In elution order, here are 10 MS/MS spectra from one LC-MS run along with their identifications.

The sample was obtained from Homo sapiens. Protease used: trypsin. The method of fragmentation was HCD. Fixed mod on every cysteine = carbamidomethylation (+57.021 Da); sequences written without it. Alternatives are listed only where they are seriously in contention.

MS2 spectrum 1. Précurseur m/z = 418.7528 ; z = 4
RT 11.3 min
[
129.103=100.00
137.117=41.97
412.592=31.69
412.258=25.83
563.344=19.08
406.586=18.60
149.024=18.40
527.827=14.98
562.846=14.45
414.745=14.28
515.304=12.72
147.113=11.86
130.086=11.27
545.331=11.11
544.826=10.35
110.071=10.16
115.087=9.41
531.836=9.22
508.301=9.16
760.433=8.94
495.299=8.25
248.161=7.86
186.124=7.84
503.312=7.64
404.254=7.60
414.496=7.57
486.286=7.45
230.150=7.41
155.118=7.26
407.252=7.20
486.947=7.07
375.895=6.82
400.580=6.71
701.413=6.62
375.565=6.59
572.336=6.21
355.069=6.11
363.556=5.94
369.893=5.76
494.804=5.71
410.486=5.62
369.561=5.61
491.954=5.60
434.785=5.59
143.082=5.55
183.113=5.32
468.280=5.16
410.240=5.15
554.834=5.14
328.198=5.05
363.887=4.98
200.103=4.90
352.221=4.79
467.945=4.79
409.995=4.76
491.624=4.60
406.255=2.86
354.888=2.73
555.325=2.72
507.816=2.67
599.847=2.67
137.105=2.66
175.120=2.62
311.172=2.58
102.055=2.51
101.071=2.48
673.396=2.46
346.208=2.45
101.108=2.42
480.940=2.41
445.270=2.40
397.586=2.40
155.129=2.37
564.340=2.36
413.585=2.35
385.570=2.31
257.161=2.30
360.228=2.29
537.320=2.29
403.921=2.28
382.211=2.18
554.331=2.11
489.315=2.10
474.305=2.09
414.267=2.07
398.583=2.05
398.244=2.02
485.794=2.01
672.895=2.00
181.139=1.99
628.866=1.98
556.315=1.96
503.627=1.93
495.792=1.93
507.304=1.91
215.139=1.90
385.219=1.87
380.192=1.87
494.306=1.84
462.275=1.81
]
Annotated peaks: 147.11 -> y1 +K; 346.21 -> y3 +AQ; 474.31 -> y4 +K; 673.40 -> y6 +AQ; 760.43 -> y7 +S; 544.83 -> y10²⁺ +VTK; 363.56 -> y10³⁺; 406.26 -> y11³⁺ +K; 672.90 -> y13²⁺ +AG; 701.41 -> y14²⁺ +G; 467.95 -> y14³⁺; 491.62 -> y15³⁺ +A; 515.30 -> y16³⁺ +A; 328.20 -> b4; 599.85 -> b13²⁺; 129.10 -> y1-H2O; 130.09 -> y1-NH3; 257.16 -> y2-H2O; 486.29 -> y9-H2O²⁺; 628.87 -> y12-NH3²⁺; 183.11 -> b2-NH3; 311.17 -> b4-NH3; 382.21 -> b5-NH3; 101.11 -> a1; 414.50 -> p-NH3⁴⁺; 101.07 -> immonium Q; 414.75 -> p-NH3⁴⁺ M+1; 468.28 -> y14³⁺ M+1; 491.95 -> y15³⁺ M+1; 545.33 -> y10²⁺ M+1
Top candidate: KAAGAGKVTKSAQKAQK - 99%

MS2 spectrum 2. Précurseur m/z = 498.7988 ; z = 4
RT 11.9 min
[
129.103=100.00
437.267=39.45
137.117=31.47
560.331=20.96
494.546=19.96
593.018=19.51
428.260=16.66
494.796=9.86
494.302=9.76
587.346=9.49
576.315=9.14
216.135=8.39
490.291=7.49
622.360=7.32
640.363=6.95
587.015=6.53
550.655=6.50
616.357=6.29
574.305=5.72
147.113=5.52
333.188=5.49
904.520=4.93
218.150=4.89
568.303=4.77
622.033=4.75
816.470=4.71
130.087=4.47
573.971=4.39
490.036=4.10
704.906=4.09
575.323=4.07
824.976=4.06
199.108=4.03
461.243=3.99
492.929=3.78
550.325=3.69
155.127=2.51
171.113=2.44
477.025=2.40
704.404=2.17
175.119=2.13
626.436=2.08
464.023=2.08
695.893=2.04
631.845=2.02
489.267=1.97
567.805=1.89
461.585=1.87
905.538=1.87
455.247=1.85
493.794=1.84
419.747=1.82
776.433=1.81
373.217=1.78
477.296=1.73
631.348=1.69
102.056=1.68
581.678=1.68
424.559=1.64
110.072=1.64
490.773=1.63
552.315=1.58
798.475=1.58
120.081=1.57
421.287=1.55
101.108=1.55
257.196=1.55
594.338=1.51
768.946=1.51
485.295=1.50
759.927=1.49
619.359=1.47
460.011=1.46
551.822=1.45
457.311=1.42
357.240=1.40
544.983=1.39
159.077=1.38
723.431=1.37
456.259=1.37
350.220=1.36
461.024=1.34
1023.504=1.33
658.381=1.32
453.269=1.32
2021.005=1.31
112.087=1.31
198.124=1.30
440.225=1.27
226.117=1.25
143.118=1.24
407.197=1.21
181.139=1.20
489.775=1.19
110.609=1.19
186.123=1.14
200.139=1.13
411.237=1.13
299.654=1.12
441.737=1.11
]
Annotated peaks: 147.11 -> y1 +K; 218.15 -> y2 +A; 437.27 -> y7²⁺; 576.32 -> y9²⁺ +YD; 640.36 -> y10²⁺ +K; 704.40 -> y11²⁺ +K; 824.98 -> y13²⁺ +IQ; 550.33 -> y13³⁺; 593.02 -> y14³⁺ +K; 216.14 -> b2 +SK; 457.31 -> b4 +KI; 357.24 -> b6²⁺ +QK; 421.29 -> b7²⁺ +K; 560.33 -> b9²⁺ +YD; 129.10 -> y1-H2O; 130.09 -> y1-NH3; 200.14 -> y2-H2O; 428.26 -> y7-H2O²⁺; 567.81 -> y9-NH3²⁺; 631.35 -> y10-H2O²⁺; 631.85 -> y10-NH3²⁺; 695.89 -> y11-NH3²⁺; 759.93 -> y12-NH3²⁺; 816.47 -> y13-NH3²⁺; 198.12 -> b2-H2O; 199.11 -> b2-NH3; 551.82 -> b9-NH3²⁺; 494.30 -> p-H2O⁴⁺; 494.55 -> p-NH3⁴⁺; 101.11 -> immonium K; 102.06 -> immonium E; 112.09 -> immonium R-NH3; 494.80 -> p-NH3⁴⁺ M+1; 550.66 -> y13³⁺ M+1
Top candidate: SKKIQKKYDERKKNAK - 99%

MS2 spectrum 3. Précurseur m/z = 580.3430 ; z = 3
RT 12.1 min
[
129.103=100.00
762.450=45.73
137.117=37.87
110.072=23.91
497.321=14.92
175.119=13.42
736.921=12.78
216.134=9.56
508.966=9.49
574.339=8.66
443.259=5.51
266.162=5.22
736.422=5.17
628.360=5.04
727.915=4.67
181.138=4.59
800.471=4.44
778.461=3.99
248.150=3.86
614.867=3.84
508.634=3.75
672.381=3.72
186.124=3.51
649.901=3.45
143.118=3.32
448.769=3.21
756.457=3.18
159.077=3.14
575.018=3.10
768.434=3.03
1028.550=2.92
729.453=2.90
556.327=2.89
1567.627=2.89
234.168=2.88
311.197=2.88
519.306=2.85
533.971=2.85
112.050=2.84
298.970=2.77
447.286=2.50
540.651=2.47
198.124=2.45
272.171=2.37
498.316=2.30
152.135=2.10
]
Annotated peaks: 175.12 -> y1 +R; 272.17 -> y2 +P; 497.32 -> y4 +PK; 628.36 -> y5 +M; 756.46 -> y6 +K; 762.45 -> y12²⁺; 508.63 -> y12³⁺; 216.13 -> b2 +SK; 556.33 -> b9²⁺; 198.12 -> b2-H2O; 574.34 -> p-H2O³⁺; 768.43 -> internal-PERKEK
Top candidate: SKPERKEKKMPKPR - 90%

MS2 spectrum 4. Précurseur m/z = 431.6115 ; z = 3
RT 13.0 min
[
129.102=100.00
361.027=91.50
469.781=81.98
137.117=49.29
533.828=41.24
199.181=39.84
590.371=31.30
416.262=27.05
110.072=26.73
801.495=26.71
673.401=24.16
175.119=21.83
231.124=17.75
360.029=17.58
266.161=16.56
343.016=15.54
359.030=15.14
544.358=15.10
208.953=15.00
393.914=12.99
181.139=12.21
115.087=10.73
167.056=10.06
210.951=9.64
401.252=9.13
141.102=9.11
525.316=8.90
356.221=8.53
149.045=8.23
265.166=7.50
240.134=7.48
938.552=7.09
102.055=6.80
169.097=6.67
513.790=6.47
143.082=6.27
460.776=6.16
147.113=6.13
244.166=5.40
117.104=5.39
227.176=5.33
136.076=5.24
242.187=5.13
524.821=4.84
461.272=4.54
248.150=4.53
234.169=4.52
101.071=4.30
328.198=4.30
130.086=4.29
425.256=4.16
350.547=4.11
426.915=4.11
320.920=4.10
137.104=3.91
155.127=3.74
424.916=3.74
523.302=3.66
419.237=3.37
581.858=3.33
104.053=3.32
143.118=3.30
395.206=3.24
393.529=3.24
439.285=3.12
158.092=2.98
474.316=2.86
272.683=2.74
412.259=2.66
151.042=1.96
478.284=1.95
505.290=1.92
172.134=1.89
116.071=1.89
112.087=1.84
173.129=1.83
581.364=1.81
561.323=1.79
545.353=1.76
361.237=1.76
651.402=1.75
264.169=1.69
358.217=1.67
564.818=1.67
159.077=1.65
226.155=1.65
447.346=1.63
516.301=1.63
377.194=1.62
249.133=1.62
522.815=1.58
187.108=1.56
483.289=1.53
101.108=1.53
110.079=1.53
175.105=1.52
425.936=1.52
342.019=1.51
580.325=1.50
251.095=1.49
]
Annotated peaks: 175.12 -> y1 +R; 416.26 -> y4 +GAI; 544.36 -> y5 +K; 272.68 -> y5²⁺; 673.40 -> y6 +E; 801.50 -> y7 +K; 401.25 -> y7²⁺; 938.55 -> y8 +H; 469.78 -> y8²⁺; 533.83 -> y9²⁺ +K; 356.22 -> y9³⁺; 590.37 -> y10²⁺ +L; 393.91 -> y10³⁺; 227.18 -> b2 +LL; 439.29 -> b7²⁺; 158.09 -> y1-NH3; 264.17 -> y5-NH3²⁺; 328.20 -> y6-H2O²⁺; 460.78 -> y8-H2O²⁺; 461.27 -> y8-NH3²⁺; 524.82 -> y9-H2O²⁺; 525.32 -> y9-NH3²⁺; 581.36 -> y10-H2O²⁺; 581.86 -> y10-NH3²⁺; 474.32 -> b4-H2O; 199.18 -> a2; 425.94 -> p-NH3³⁺; 242.19 -> internal-LK; 266.16 -> internal-KH; 377.19 -> internal-HKE-H2O; 395.21 -> internal-HKE; 523.30 -> internal-KHKE; 101.11 -> immonium K; 102.06 -> immonium E; 110.07 -> immonium H; 112.09 -> immonium R-NH3
Top candidate: LLKHKEKGAIR - 99%

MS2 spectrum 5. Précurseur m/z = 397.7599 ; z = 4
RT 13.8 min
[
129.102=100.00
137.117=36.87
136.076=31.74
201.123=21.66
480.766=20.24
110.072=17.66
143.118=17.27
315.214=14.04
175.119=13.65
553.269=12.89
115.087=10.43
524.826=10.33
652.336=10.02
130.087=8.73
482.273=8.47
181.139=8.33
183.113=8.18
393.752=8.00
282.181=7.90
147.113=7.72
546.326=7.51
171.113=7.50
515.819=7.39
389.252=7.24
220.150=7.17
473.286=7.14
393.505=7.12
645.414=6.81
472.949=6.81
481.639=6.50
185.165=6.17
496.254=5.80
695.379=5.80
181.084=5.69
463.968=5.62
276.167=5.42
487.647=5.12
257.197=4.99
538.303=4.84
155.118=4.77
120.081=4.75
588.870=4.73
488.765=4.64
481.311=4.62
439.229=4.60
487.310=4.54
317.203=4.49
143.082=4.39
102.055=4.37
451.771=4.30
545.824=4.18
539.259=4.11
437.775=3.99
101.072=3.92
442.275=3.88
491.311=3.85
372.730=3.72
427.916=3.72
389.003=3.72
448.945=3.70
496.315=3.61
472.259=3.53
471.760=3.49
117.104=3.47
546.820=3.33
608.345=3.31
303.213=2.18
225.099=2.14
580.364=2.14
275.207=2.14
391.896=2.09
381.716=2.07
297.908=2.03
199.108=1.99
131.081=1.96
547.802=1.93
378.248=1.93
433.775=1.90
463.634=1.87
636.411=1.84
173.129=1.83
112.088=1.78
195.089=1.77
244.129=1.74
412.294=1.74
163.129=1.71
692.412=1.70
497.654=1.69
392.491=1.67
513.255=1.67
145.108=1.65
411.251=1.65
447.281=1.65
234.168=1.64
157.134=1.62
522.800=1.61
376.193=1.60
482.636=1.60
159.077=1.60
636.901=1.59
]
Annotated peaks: 147.11 -> y1 +K; 275.21 -> y2 +K; 378.25 -> y6²⁺; 496.32 -> y8²⁺ +VH; 524.83 -> y9²⁺ +G; 588.87 -> y10²⁺ +K; 645.41 -> y11²⁺ +L; 463.63 -> y12³⁺ +V; 487.31 -> y13³⁺ +A; 412.29 -> b4; 481.31 -> b13³⁺; 129.10 -> y1-H2O; 130.09 -> y1-NH3; 257.20 -> y2-H2O; 437.78 -> y7-H2O²⁺; 515.82 -> y9-H2O²⁺; 580.36 -> y10-NH3²⁺; 636.41 -> y11-H2O²⁺; 636.90 -> y11-NH3²⁺; 183.11 -> b2-NH3; 282.18 -> b3-NH3; 393.51 -> p-NH3⁴⁺; 110.07 -> immonium H; 393.75 -> p-NH3⁴⁺ M+1; 487.65 -> y13³⁺ M+1
Top candidate: KAVLKGVHSHKKKK - 99%

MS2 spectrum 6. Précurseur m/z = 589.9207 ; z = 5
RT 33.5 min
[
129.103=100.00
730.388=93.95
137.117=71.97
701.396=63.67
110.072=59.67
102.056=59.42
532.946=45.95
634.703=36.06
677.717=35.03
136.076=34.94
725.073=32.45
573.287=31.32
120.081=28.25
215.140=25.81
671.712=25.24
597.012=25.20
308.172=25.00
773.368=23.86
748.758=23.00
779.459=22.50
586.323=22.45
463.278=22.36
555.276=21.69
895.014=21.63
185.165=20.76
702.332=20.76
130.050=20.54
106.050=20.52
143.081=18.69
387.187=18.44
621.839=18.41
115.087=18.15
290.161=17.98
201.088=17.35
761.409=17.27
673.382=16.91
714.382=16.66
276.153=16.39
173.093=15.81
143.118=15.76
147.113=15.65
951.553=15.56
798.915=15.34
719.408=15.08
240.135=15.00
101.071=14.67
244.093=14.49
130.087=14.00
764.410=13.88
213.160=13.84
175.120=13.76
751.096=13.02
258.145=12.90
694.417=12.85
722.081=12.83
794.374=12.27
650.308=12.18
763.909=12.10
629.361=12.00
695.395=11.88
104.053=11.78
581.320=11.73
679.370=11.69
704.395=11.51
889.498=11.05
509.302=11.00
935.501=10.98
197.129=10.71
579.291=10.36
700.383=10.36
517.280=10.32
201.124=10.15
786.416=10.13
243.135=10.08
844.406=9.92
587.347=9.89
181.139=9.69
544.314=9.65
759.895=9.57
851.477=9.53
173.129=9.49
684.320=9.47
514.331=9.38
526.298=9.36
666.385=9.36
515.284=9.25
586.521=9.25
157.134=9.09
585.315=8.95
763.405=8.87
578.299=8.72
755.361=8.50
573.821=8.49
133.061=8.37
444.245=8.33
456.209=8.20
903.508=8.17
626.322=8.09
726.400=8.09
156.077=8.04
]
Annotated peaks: 147.11 -> y1 +K; 276.15 -> y2 +E; 761.41 -> y6; 889.50 -> y7 +K; 509.30 -> y8²⁺ +K; 573.82 -> y9²⁺ +E; 694.42 -> y11²⁺ +LK; 463.28 -> y11³⁺; 544.31 -> y13³⁺ +KD; 895.01 -> y15²⁺ +SA; 597.01 -> y15³⁺; 951.55 -> y16²⁺ +L; 634.70 -> y16³⁺; 677.72 -> y17³⁺ +E; 701.40 -> y18³⁺ +A; 725.07 -> y19³⁺ +A; 748.76 -> y20³⁺ +A; 130.05 -> b1 +(ac)-S; 387.19 -> b3 +EK; 573.29 -> b5 +SV; 702.33 -> b6 +E; 773.37 -> b7 +A; 844.41 -> b8 +A; 579.29 -> b11²⁺ +AEL; 129.10 -> y1-H2O; 130.09 -> y1-NH3; 258.15 -> y2-H2O; 308.17 -> y5-NH3²⁺; 629.36 -> y10-NH3²⁺; 456.21 -> b4-H2O; 555.28 -> b5-H2O; 684.32 -> b6-H2O; 755.36 -> b7-H2O; 102.06 -> a1; 586.32 -> p-H2O⁵⁺; 586.52 -> p-NH3⁵⁺; 444.25 -> internal-EKSV; 515.28 -> internal-EKKE
Top candidate: (ac)-SEKSVEAAAELSAKDLKEKKEKVEEK - 99%

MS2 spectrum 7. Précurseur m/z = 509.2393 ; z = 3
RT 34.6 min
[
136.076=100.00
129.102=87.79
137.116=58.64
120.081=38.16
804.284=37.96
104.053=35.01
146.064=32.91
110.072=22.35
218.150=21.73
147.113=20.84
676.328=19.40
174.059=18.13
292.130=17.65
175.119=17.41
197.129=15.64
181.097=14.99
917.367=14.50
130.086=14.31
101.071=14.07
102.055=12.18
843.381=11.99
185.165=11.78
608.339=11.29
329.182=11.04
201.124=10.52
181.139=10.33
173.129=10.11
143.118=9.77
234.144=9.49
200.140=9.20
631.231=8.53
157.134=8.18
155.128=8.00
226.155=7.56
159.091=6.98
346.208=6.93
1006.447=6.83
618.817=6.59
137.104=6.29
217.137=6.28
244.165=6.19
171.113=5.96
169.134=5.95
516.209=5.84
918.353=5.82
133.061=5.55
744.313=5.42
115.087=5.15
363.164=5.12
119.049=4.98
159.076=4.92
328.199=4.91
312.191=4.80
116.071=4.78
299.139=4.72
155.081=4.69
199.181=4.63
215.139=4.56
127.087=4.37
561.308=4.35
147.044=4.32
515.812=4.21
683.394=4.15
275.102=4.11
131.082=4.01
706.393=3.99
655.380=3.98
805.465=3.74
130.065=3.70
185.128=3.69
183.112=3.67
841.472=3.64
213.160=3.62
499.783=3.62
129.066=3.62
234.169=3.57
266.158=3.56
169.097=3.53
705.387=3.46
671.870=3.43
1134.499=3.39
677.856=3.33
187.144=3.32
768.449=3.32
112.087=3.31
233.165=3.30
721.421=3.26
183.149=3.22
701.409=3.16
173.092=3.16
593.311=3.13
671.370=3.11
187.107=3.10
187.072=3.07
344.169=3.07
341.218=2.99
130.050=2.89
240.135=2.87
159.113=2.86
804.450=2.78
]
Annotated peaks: 147.11 -> y1 +K; 218.15 -> y2 +A; 346.21 -> y3 +Q; 608.34 -> y5 +VY; 721.42 -> y6 +L; 561.31 -> y9²⁺ +RED; 618.82 -> y10²⁺ +D; 676.33 -> y11²⁺ +D; 918.35 -> b7; 129.10 -> y1-H2O; 130.09 -> y1-NH3; 200.14 -> y2-H2O; 201.12 -> y2-NH3; 328.20 -> y3-H2O; 329.18 -> y3-NH3; 363.16 -> internal-YQA; 101.07 -> immonium Q; 102.06 -> immonium E; 104.05 -> immonium M; 112.09 -> immonium R-NH3; 136.08 -> immonium Y
Top candidate: (carb)-MDDREDLVYQAK - 99%

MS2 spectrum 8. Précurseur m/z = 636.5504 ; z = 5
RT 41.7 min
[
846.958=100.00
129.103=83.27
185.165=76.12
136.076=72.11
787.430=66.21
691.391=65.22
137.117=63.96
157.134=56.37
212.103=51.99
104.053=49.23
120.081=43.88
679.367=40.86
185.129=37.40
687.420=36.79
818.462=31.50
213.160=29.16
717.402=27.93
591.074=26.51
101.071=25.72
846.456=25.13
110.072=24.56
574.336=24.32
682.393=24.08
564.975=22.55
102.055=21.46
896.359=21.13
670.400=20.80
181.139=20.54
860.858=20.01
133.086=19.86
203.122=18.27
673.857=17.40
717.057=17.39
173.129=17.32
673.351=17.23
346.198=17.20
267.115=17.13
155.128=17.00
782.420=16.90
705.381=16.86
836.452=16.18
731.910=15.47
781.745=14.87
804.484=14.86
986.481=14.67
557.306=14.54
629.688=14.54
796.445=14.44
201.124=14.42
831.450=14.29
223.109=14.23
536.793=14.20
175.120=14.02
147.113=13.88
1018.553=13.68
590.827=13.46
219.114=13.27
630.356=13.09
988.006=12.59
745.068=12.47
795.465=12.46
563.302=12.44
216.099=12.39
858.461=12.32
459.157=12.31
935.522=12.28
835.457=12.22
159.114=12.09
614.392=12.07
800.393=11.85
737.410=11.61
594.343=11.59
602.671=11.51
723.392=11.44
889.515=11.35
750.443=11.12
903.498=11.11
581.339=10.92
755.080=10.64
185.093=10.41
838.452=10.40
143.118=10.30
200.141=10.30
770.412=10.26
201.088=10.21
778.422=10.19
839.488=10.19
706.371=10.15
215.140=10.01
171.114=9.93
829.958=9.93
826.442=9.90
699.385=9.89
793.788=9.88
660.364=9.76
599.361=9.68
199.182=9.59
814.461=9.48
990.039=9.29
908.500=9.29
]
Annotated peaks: 147.11 -> y1 +K; 594.34 -> y5; 691.39 -> y6 +P; 346.20 -> y6²⁺; 804.48 -> y7 +L; 935.52 -> y8 +M; 536.79 -> y9²⁺ +H; 908.50 -> y16²⁺; 990.04 -> y17²⁺ +Y; 660.36 -> y17³⁺; 1018.55 -> y18²⁺ +G; 679.37 -> y18³⁺; 717.06 -> y19³⁺ +I; 755.08 -> y20³⁺ +N; 787.43 -> y21³⁺ +P; 574.34 -> b5; 687.42 -> b6 +L; 818.46 -> b7 +M; 129.10 -> y1-H2O; 557.31 -> b5-NH3; 670.40 -> b6-NH3; 563.30 -> b10-NH3²⁺; 673.35 -> b12-NH3²⁺; 101.07 -> immonium Q; 104.05 -> immonium M; 110.07 -> immonium H; 120.08 -> immonium F; 136.08 -> immonium Y; 673.86 -> b12-NH3²⁺ M+1
Top candidate: FKGQILMPNIGYGSNKKTKHMLPSGFRK selected as M+1 - 90%

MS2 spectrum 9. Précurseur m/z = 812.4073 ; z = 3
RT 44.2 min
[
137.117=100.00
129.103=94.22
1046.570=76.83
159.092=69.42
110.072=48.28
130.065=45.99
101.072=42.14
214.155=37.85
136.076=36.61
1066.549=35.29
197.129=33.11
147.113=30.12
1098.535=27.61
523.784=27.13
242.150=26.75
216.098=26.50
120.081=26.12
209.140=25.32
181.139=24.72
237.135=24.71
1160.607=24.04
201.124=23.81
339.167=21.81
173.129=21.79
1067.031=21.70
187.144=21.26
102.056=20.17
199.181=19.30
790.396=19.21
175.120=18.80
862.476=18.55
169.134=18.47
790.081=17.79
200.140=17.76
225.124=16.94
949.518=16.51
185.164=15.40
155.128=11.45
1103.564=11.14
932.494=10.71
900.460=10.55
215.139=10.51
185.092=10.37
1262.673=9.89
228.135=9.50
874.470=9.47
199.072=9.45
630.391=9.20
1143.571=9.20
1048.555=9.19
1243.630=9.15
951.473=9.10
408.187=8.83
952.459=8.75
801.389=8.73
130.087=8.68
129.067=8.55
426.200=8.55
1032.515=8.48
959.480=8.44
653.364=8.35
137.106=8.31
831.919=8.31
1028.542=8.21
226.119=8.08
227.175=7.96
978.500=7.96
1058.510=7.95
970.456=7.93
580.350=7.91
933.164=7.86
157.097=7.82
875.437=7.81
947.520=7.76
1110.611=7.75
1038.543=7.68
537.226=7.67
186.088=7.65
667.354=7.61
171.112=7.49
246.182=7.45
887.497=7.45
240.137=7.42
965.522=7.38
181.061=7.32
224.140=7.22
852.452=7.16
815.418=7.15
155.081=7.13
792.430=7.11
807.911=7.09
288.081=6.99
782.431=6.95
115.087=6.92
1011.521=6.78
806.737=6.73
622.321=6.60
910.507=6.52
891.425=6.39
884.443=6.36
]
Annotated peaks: 147.11 -> y1 +K; 246.18 -> y2 +V; 630.39 -> y6; 862.48 -> y8 +TM; 949.52 -> y9 +S; 1046.57 -> y10 +P; 523.78 -> y10²⁺; 1160.61 -> y11 +N; 831.92 -> y15²⁺; 242.15 -> b2 +QL; 129.10 -> y1-H2O; 130.09 -> y1-NH3; 932.49 -> y9-NH3; 1028.54 -> y10-H2O; 1143.57 -> y11-NH3; 1243.63 -> y12-H2O; 622.32 -> y12-H2O²⁺; 224.14 -> b2-H2O; 225.12 -> b2-NH3; 339.17 -> b3-NH3; 426.20 -> b4-NH3; 970.46 -> b9-NH3; 101.07 -> a1; 214.16 -> a2; 102.06 -> immonium E; 159.09 -> immonium W
Top candidate: QLNSESLSQWTNPSTMANAKVK selected as M+1 - 90%

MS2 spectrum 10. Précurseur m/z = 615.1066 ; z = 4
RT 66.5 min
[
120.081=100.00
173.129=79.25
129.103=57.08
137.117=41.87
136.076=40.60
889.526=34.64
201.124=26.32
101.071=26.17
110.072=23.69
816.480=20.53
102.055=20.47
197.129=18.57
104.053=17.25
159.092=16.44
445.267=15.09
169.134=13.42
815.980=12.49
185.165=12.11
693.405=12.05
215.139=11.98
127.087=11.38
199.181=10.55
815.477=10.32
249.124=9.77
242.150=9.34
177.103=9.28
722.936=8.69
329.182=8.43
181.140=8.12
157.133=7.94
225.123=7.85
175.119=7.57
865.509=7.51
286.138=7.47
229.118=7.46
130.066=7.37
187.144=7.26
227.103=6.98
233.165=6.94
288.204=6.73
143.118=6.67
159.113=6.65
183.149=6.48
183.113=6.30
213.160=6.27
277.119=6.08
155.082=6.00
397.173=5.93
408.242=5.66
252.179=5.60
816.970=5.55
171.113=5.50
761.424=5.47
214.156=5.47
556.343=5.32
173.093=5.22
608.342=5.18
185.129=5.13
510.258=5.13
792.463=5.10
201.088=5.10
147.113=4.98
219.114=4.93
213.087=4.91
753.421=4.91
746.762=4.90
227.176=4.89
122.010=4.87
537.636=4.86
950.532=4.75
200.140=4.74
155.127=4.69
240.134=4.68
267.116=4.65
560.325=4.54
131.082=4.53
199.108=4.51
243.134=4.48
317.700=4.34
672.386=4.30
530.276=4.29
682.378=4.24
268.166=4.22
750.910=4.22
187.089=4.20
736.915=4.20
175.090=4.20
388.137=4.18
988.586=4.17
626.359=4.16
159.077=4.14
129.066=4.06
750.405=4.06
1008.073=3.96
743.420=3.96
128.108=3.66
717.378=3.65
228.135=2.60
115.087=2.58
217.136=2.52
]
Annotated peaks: 147.11 -> y1 +K; 693.41 -> y6; 889.53 -> y8 +PV; 445.27 -> y8²⁺; 988.59 -> y9 +V; 722.94 -> y14²⁺; 815.98 -> y15²⁺ +W; 865.51 -> y16²⁺ +V; 1008.07 -> y19²⁺ +DGL; 672.39 -> y19³⁺; 201.12 -> b2 +SI; 329.18 -> b3 +Q; 129.10 -> y1-H2O; 200.14 -> y3-NH3²⁺; 183.11 -> b2-H2O; 173.13 -> a2; 286.14 -> internal-LDG; 101.07 -> immonium Q; 136.08 -> immonium Y; 159.09 -> immonium W; 816.48 -> y15²⁺ M+1
Top candidate: SIQLDGLVWGASKLVPVGYGIRK selected as M+1 - 90%